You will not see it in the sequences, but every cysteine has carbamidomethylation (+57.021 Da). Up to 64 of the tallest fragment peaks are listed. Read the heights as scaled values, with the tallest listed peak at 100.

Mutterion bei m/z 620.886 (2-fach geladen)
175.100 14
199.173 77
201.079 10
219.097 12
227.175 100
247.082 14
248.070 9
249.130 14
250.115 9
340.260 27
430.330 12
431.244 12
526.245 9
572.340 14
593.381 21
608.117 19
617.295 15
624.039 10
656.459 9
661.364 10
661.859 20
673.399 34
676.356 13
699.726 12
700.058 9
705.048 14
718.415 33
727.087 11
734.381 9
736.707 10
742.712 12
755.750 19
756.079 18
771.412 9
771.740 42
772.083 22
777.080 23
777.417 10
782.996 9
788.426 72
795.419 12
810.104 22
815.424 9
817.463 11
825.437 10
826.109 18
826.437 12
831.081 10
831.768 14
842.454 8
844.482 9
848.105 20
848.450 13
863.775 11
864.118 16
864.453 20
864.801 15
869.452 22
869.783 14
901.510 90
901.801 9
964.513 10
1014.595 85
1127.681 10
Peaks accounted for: 673.399 (y6), 788.426 (y7), 901.510 (y8), 1014.595 (y9), 1127.681 (y10), 227.175 (b2), 340.260 (b3)
Ranking:
1. ILLLDTNVALR, probability 99%
Mods: none
Calculated monoisotopic mass: 1239.7551 Da
Cleavages seen: 5 of 10
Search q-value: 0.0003
Organism: Toxoplasma gondii
Observed mass: 1239.757 Da
Order not shown by the fragments: T6-R11

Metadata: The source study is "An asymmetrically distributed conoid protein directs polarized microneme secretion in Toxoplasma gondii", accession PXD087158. This sample is of Toxoplasma gondii ME49 origin. The protein sample was treated with trypsin for digestion.